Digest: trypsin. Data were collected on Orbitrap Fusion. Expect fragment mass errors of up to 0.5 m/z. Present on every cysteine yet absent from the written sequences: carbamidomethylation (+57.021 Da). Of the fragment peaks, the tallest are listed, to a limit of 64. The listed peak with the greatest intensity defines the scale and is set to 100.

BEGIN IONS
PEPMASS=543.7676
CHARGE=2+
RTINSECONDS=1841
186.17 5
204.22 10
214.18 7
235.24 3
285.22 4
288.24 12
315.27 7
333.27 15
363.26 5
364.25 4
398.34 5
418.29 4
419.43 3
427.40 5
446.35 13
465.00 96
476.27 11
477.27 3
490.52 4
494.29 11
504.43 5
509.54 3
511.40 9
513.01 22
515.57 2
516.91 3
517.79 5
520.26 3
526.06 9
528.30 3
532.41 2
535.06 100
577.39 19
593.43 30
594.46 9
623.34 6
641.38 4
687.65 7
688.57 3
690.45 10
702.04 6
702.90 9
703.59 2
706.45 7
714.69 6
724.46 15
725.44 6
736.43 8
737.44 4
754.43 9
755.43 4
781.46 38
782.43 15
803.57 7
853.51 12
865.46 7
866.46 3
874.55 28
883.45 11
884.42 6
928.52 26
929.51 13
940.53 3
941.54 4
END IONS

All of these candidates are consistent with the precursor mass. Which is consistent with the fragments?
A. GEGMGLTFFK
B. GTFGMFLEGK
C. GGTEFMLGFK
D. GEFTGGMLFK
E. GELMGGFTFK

Option B: GTFGMFLEGK. Tally of matched b and y ions: 2 for A, 15 for B, 4 for C, 2 for D and 2 for E.

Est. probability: 0.99
What each peak is: 535.06 is p-18^2+, 465.00 is y8^2+, 781.46 is y7, 593.43 is y5, 928.52 is y8, 782.43 is y7 isotope, 333.27 is y3, 724.46 is y6, 929.51 is y8 isotope, 446.35 is y4, 288.24 is b3-18, 476.27 is b5-18, 494.29 is b5, 883.45 is b8, 204.22 is y2, 594.46 is y5 isotope, 754.43 is b7, 736.43 is b7-18, 706.45 is y6-18, 865.46 is b8-18, 315.27 is y3-18, 884.42 is b8 isotope, 623.34 is b6-18, 725.44 is y6 isotope, 186.17 is y2-18, 363.26 is b4, 755.43 is b7 isotope, 737.44 is b7-18 isotope, 641.38 is b6, 866.46 is b8-18 isotope, 477.27 is b5-18 isotope, 940.53 is b9